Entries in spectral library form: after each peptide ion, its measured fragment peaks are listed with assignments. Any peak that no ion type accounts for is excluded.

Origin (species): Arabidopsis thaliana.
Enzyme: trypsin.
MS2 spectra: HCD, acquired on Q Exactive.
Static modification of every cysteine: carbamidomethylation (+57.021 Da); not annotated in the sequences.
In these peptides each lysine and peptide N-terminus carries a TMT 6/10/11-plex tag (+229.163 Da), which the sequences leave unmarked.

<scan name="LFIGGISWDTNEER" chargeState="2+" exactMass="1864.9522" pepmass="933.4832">
<mz>1523.716 1376.627 1263.555 1246.525 1245.548 1218.672 1206.544 1149.534 1036.437 949.402 924.970 924.477 917.569 830.532 763.326 717.448 660.428 648.293 603.412 575.413 547.252 490.322 462.328 343.253 315.259 304.162 287.134 230.170 175.119 159.090 158.092 120.080</mz>
<intensity>280 251 517 48 45 284 130 44 181 49 102 81 205 259 71 234 126 729 267 52 54 673 75 628 318 281 49 1000 306 76 66 73</intensity>
<annotation>"y13" "y12" "y11" "y11-NH3" "y11-H2O" "b9" "y10" "y9" "y8" "y7" "p-NH3²⁺" "p-H2O²⁺" "b7" "b6" "y6" "b5" "b4" "y5" "b3" "a3" "y4" "b2" "a2" "b1" "a1" "y2" "y2-NH3" "whole tag" "y1" "immonium W" "y1-NH3" "immonium F"</annotation>
</scan>
Confidence in the match: firm

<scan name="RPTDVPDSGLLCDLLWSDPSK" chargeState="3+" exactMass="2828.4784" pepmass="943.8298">
<mz>1289.715 1267.655 1154.580 1136.568 1135.552 1061.560 1034.547 1010.540 948.500 941.503 938.141 937.843 884.958 828.417 819.399 770.901 762.424 699.388 690.875 675.377 634.345 577.795 560.360 506.268 505.770 463.303 389.142 376.276 350.198 280.681 230.169 159.089</mz>
<intensity>60 102 62 88 55 119 55 160 389 254 54 50 361 939 51 72 301 193 88 184 238 105 1000 85 77 67 104 239 63 59 298 158</intensity>
<annotation>"y9" "b10" "b9" "b9-H2O" "b18²⁺" "y7" "b16²⁺" "b7" "y6" "b15²⁺" "p-NH3³⁺" "p-H2O³⁺" "b14²⁺" "b13²⁺" "b13-H2O²⁺" "b12²⁺" "y5" "b4" "b11²⁺" "y4" "b10²⁺" "b9²⁺" "y3" "b7²⁺ 13C" "b7²⁺" "y2" "internal WSD" "y1" "b4²⁺" "y3²⁺" "whole tag" "immonium W"</annotation>
</scan>
Confidence in the match: firm

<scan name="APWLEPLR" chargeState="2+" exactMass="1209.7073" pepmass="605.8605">
<mz>923.521 910.514 893.488 826.463 813.463 798.472 697.422 627.383 584.339 556.343 526.269 514.302 497.275 455.761 397.222 385.255 368.228 301.207 288.198 284.138 273.212 271.176 256.144 230.170 211.143 183.149 175.119 159.091 158.092</mz>
<intensity>31 1000 66 360 121 42 105 129 131 38 121 57 30 45 75 427 208 693 23 121 375 53 87 802 61 79 370 75 36</intensity>
<annotation>"b6" "y7" "y7-NH3" "b5" "y6" "a5" "b4" "y5" "b3" "a3" "internal PWLE" "y4" "y4-NH3" "y7²⁺" "internal PWL" "y3" "y3-NH3" "b1" "y2" "internal PW" "a1" "y2-NH3" "internal PW-CO" "whole tag" "internal PL" "internal PL-CO" "y1" "immonium W" "y1-NH3"</annotation>
</scan>
Confidence in the match: firm

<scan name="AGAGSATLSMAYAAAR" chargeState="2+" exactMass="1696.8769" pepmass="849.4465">
<mz>1453.731 1452.728 1397.682 1381.695 1380.673 1379.680 1340.661 1310.666 1282.658 1269.626 1212.601 1147.598 1125.571 1076.558 1058.545 1054.530 953.489 945.518 927.510 858.485 840.432 753.370 745.405 727.389 717.406 644.357 626.345 622.328 573.319 551.291 545.324 534.269 486.290 429.265 401.270 388.231 377.182 373.206 371.206 358.228 330.233 317.193 306.145 301.207 300.167 290.118 273.212 246.157 235.108 230.170 229.129 207.112 175.119 158.092 143.081 136.075 104.053</mz>
<intensity>109 99 701 151 61 53 231 168 58 486 209 494 272 255 128 306 202 431 314 319 685 157 513 134 47 345 38 161 298 127 125 51 170 403 278 125 53 89 83 363 61 94 86 592 165 47 414 76 93 1000 149 39 636 114 50 222 47</intensity>
<annotation>"b14 13C" "b14" "y15" "b13" "y15-H2O 13C" "y15-H2O" "y14" "b12" "a12" "y13" "y12" "b11" "y11" "b10" "b10-H2O" "y10" "y9" "b9" "b9-H2O" "b8" "p-H2O²⁺" "y7" "b7" "b7-H2O" "a7" "b6" "b6-H2O" "y6" "b5" "y5" "a5" "y5-NH3" "b4" "b3" "a3" "y4" "internal AYAA" "internal SATL" "y4-NH3" "b2" "a2" "y3" "internal AYA" "b1" "y3-NH3" "internal SMA" "a1" "y2" "internal AY" "whole tag" "y2-NH3" "internal AY-CO" "y1" "y1-NH3" "internal AA" "immonium Y" "immonium M"</annotation>
</scan>
Confidence in the match: firm